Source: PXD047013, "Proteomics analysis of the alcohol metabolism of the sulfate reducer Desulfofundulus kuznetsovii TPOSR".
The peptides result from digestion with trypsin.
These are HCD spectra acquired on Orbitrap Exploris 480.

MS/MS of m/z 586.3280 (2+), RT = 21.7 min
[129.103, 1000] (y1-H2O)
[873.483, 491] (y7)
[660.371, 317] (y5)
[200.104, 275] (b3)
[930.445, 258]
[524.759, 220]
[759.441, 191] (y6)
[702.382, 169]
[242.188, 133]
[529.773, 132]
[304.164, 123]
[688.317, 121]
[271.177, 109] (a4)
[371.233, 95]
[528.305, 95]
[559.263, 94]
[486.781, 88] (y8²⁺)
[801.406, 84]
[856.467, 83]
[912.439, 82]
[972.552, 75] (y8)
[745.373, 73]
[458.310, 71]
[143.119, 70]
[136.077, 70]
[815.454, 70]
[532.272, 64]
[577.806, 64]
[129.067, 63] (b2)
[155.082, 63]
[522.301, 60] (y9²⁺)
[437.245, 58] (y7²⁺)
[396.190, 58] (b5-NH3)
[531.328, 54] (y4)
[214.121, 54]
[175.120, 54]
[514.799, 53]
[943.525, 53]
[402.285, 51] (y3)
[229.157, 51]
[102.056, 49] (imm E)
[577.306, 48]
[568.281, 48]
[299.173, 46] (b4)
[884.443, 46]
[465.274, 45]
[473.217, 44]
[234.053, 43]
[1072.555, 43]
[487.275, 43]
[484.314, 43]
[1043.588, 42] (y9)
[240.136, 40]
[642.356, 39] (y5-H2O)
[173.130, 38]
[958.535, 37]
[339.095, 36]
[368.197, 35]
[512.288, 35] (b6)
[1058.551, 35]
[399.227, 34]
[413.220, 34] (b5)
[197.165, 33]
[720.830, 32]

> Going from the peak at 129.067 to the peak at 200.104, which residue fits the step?
Gap: 71.037 | Match: alanine (A) | Residue mass: 71.037

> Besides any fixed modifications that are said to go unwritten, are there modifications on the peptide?
The answer is no.

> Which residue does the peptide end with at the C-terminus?
Lysine, i.e. K.

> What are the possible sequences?
1) AGAVNVEEVRK (0.99)

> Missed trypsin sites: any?
Total missed: 1 (after R10).